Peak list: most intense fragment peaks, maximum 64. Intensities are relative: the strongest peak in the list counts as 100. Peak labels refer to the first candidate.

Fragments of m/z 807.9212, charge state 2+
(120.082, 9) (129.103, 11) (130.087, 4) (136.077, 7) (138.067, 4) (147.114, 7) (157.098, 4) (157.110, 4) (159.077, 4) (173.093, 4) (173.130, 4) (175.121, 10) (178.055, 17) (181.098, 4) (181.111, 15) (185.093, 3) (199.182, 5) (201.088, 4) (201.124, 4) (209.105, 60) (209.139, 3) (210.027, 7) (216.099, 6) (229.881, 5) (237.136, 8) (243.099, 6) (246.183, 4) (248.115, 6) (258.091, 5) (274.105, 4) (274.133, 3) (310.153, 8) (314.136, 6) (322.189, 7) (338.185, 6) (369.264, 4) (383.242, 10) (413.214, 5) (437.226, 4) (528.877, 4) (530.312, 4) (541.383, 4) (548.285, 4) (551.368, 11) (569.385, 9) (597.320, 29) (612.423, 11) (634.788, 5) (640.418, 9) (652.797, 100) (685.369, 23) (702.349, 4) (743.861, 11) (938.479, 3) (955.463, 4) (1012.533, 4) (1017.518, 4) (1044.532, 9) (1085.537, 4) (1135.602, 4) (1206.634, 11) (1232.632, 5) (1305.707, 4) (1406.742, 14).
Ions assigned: 147.114: y1, 246.183: y2, 383.242: y3, 530.312: y4, 1135.602: y9, 1206.634: y10, 1305.707: y11, 1406.742: y12, 209.105: b2, 310.153: b3, 938.479: b9, 1085.537: b10, 129.103: y1-H2O, 130.087: y1-NH3, 1017.518: y8-NH3, 181.111: a2, 120.082: F immonium
Proposed sequence: HATVATQTQFFHVK - 99%
Modified residues: none | Formula: C74H111N21O20 | Calculated monoisotopic mass: 1613.8314 Da | Precursor mass error: -2.2 ppm | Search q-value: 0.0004 | Measured neutral mass: 1613.828 Da | Cleavage: one end was not made by the enzyme | Order not shown by the fragments: H1-A2, T6-Q9

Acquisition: The origin of the sample is Homo sapiens. Recorded for this sample: strain: Jurkat clone E6-1; material: cells; medium: RPMI-1640 with 10% FBS. The proteins underwent trypsin digestion. Measured on Q Exactive. Peaks come from MaxQuant's processed lists, in which most multiply charged fragments are given as 1+.